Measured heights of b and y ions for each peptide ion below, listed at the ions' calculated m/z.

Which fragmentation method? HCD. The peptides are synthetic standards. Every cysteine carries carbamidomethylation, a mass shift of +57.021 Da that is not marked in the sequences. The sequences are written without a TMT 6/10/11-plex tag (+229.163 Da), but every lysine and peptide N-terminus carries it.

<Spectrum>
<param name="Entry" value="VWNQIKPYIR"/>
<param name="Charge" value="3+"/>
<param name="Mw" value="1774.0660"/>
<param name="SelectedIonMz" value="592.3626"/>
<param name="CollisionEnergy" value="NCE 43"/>
<mz>175.12 288.20 329.24 451.27 509.83 515.32 548.32 573.86 614.38 629.36 630.88 723.92 744.44 757.42 800.98 870.50 905.58 1018.66 1146.72 1260.76 1446.84</mz>
<ab>1000 70 910 50 50 320 670 70 380 390 120 390 90 440 110 220 150 70 60 110 70</ab>
<ion>"y1" "y2" "b1" "y3" "y6++" "b2" "y4" "y7++" "b6++" "b3" "y8++" "y9++" "b8++" "b4" "b9++" "b5" "y5" "y6" "y7" "y8" "y9"</ion>
</Spectrum>

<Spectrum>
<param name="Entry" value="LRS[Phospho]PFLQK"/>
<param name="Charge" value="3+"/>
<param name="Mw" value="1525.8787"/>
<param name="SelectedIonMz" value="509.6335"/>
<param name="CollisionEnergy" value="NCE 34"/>
<mz>250.18 252.67 309.21 333.68 343.25 376.28 431.27 455.74 499.36 504.33 512.28 576.31 592.82 617.42 764.49 861.54</mz>
<ab>220 30 40 1000 30 390 200 200 40 690 190 80 10 440 70 520</ab>
<ion>"b2++" "y2++" "y3++" "b3++" "b1" "y1" "y5++" "b5++" "b2" "y2" "b6++" "b7++" "y7++" "y3" "y4" "y5"</ion>
</Spectrum>

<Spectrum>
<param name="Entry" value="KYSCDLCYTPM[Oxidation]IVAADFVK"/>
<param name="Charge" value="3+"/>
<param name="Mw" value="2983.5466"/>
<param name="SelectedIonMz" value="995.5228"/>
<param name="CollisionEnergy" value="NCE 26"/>
<mz>376.28 475.34 556.79 613.34 622.41 668.38 693.35 718.90 737.44 774.88 808.48 825.41 879.51 947.45 978.58 1003.99 1053.53 1089.05 1091.67 1124.56 1225.67 1335.75 1649.81</mz>
<ab>120 110 200 50 170 600 200 70 170 320 240 1000 360 170 230 230 150 80 60 40 30 220 70</ab>
<ion>"y1" "y2" "b5++" "b6++" "y3" "y10++" "b7++" "y11++" "y4" "b8++" "y5" "b9++" "y6" "b11++" "y7" "b12++" "b13++" "b14++" "y8" "b15++" "b6" "y10" "b9"</ion>
</Spectrum>

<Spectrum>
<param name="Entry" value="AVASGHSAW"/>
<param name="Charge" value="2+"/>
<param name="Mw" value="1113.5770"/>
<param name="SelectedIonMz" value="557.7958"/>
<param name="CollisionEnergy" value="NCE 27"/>
<mz>205.10 276.13 301.21 363.17 376.72 400.28 420.23 455.75 471.31 500.23 615.37 752.43 839.46 910.49</mz>
<ab>120 40 10 30 450 30 1000 700 30 20 330 180 60 20</ab>
<ion>"y1" "y2" "b1" "y3" "b6++" "b2" "b7++" "b8++" "b3" "y4" "b5" "b6" "b7" "b8"</ion>
</Spectrum>

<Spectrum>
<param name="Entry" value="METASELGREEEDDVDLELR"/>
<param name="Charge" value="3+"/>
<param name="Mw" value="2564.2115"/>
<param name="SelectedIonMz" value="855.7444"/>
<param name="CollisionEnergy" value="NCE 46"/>
<mz>175.12 288.20 361.21 417.25 490.25 530.33 591.30 602.81 645.36 662.34 731.86 744.43 749.37 796.38 844.41 853.89 859.45 878.41 911.40 974.48 991.50 1018.45 1048.52 1103.52 1361.61</mz>
<ab>1000 920 270 60 370 600 310 30 70 290 40 190 230 10 30 80 100 270 170 40 50 50 40 20 20</ab>
<ion>"y1" "y2" "b1" "y3" "b2" "y4" "b3" "b9++" "y5" "b4" "b11++" "y6" "b5" "b12++" "y14++" "b13++" "y7" "b6" "b14++" "y8" "b7" "b16++" "b8" "y9" "y11"</ion>
</Spectrum>

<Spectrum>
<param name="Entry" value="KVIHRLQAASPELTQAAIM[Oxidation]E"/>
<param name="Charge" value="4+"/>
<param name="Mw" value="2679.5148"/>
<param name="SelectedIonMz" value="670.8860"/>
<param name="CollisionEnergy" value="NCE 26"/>
<mz>148.06 295.10 408.18 479.22 521.67 550.25 597.03 634.73 668.41 711.10 734.78 738.48 758.45 782.00 796.15 895.05 951.59 1002.11 1137.18</mz>
<ab>48 690 262 48 24 24 167 357 310 500 1000 24 667 24 48 71 71 71 71</ab>
<ion>"y1" "y2" "y3" "y4" "b10+++" "y5" "b12+++" "b13+++" "b14+++" "b15+++" "b16+++" "b9++" "b17+++" "b10++" "b18+++" "b12++" "b13++" "b14++" "b17++"</ion>
</Spectrum>

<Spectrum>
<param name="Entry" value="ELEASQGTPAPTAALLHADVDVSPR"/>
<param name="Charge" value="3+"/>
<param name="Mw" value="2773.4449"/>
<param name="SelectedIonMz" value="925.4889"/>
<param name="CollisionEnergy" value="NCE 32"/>
<mz>175.12 272.17 359.20 458.27 472.30 498.25 554.79 573.30 601.34 611.33 646.85 672.38 682.37 732.89 759.41 781.42 787.39 816.94 858.43 865.47 887.47 915.99 944.49 959.02 994.54 995.49 1045.54 1052.05 1087.56 1101.58 1108.57 1159.10 1213.63 1221.66 1292.70 1310.68 1363.73 1464.78 1553.80 1561.83 1632.87 1729.92 1779.97</mz>
<ab>60 110 230 810 120 570 140 100 310 80 60 660 70 210 230 650 350 40 690 410 250 40 330 90 80 980 1000 110 30 30 490 140 540 210 150 30 70 60 40 210 40 50 30</ab>
<ion>"y1" "y2" "y3" "y4" "b2" "y9++" "y10++" "y5" "b3" "y11++" "y12++" "b4" "y13++" "y14++" "b5" "y15++" "y7" "y16++" "y8" "y17++" "b6" "y18++" "b7" "b17++" "b18++" "y9" "b8" "b19++" "y22++" "b20++" "y10" "b21++" "b10" "y11" "y12" "b11" "y13" "y14" "b14" "y15" "y16" "y17" "b16"</ion>
</Spectrum>

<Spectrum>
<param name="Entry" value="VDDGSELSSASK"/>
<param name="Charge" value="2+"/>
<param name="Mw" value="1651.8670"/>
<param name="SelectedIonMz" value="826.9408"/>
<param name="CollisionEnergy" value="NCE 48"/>
<mz>329.24 376.28 444.27 463.31 534.34 559.29 616.31 621.38 703.35 708.41 821.49 832.39 945.47 950.54 1032.50 1094.59 1119.54 1324.64</mz>
<ab>600 460 880 400 190 1000 240 170 280 170 70 450 120 20 50 30 30 20</ab>
<ion>"b1" "y1" "b2" "y2" "y3" "b3" "b4" "y4" "b5" "y5" "y6" "b6" "b7" "y7" "b8" "y9" "b9" "y11"</ion>
</Spectrum>